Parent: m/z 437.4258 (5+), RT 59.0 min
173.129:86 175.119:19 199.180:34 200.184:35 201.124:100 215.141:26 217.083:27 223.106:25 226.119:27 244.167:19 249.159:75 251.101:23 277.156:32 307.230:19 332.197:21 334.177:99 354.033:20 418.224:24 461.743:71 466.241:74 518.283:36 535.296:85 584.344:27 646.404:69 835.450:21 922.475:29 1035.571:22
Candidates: {"IYGLEADESAVLSGDKPGPHK": 0.90}
Modifications: none; Theoretical neutral mass: 2182.0906 Da; Mass error: +0.9 ppm; Share of listed intensity explained: 64%; Source protein: Cysteine synthase (cysK, A0AAX1JZP6); Residues: 200-220; Taxon: Streptococcus mutans; Neutral mass: 2182.093 Da; Residues the ladder does not order: I1-Y2, L4-V11, G14-D15, P17-K21
Fragment assignments:
ion	m/z
int. LS-CO	173.129
int. LS	201.124
int. ES	217.083
a2	249.159
b2	277.156
y6^2+	332.197
b3	334.177
y8^2+	418.224
y9^2+	461.743
y10^2+	518.283
y5	535.296
y8	835.450
y9	922.475
y10	1035.571

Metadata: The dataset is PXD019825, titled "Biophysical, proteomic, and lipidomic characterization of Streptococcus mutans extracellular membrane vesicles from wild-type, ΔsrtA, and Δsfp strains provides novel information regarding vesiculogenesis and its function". Sample origin: Streptococcus mutans serotype C. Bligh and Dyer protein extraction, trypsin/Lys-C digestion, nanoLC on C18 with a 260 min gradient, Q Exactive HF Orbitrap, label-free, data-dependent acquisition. The sample: material: cytoplasmic membrane; medium: Terleckyj defined medium; genotype: srtA deletion. The peptides result from digestion with trypsin. Acquisition was done on Q Exactive HF.